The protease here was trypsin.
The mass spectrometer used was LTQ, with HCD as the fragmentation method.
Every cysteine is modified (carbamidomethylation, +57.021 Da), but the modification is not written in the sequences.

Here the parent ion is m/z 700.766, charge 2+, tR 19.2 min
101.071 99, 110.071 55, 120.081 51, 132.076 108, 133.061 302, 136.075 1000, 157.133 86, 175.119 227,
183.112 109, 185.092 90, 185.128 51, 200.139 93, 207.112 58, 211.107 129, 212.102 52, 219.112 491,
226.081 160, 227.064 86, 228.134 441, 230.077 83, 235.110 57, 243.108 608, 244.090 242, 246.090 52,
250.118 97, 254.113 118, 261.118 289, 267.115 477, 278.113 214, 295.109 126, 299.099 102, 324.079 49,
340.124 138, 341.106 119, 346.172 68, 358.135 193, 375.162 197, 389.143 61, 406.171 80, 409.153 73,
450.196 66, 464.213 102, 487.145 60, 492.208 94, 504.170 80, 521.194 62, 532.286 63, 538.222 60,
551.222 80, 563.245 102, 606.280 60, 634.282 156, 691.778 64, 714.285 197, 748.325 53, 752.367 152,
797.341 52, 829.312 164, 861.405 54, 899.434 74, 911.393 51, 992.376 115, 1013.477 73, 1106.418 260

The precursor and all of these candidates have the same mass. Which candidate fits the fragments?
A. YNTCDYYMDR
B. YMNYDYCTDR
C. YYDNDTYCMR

Which one? B, YMNYDYCTDR. Counting the matched b and y ions gives 2 for A, 8 for B and 1 for C.

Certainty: 99%
What each peak is: 175.119 is y_1 | 551.222 is y_4 | 714.285 is y_5 | 829.312 is y_6 | 992.376 is y_7 | 1106.418 is y_8 | 295.109 is b_2 | 409.153 is b_3 | 267.115 is a_2 | 136.075 is immonium Y